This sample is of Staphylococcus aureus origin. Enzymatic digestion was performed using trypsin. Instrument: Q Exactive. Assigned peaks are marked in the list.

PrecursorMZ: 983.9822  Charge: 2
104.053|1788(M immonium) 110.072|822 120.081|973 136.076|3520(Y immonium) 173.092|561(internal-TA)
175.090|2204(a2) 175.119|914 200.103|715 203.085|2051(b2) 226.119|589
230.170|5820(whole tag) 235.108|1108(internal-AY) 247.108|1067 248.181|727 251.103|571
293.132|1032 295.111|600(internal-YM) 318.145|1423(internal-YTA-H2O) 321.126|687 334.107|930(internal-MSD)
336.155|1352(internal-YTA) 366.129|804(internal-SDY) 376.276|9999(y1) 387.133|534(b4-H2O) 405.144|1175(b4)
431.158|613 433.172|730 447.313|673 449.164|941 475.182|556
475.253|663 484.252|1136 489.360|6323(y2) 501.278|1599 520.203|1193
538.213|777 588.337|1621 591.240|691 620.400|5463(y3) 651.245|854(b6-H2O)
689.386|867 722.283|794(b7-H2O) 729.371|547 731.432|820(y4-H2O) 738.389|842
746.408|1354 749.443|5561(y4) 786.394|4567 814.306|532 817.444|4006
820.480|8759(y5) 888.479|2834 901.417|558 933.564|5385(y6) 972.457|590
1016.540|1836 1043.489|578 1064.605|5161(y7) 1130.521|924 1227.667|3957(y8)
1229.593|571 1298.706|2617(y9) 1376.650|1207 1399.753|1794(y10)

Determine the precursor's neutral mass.
M = (m/z − 1.00728) × 2 = 1965.950 Da.

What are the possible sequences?
AMSDYTAYMLAEMLK(+229.16) (prob. 99%)

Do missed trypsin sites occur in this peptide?
There are none.

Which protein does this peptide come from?
Penicillin binding protein 2 (pbp2, A0A6F8Z5L1), residues 564 to 578 (shared; other genes: 12).